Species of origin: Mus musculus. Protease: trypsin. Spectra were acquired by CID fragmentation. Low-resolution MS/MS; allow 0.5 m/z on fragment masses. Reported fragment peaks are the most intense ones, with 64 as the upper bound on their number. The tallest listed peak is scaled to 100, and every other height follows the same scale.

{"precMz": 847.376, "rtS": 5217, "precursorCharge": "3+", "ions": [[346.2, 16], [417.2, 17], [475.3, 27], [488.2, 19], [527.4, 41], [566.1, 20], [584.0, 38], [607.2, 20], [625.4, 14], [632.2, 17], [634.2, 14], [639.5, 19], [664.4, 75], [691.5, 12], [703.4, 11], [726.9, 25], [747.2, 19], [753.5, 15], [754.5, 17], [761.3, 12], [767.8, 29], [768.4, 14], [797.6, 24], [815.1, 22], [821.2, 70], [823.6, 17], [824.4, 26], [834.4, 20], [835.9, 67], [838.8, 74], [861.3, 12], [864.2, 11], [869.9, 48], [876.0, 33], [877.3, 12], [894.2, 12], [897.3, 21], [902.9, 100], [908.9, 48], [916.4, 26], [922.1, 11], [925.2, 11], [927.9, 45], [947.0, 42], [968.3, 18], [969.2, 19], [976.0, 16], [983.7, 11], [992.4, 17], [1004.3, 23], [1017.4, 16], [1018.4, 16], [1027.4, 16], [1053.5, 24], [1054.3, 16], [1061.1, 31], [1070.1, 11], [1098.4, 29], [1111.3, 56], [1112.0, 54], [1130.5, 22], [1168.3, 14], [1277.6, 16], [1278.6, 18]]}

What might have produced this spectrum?
1. [+229.1629]-NMPGDSADLFGDGSAEDGSAANGR - very strong

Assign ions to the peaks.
[(346.2, "y3"), (417.2, "y4"), (475.3, "b2"), (488.2, "y5"), (632.2, "y7 or y14++"), (747.2, "y8"), (797.6, "b14++"), (897.3, "b16++"), (983.7, "b18++"), (1017.4, "b8 or y11-NH3"), (1053.5, "b20-H2O++"), (1130.5, "b9"), (1277.6, "b10")]

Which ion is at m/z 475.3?
The ion b2 accounts for m/z 475.3: the first 2 residues (NM), charge 1+.

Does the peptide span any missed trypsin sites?
No, none.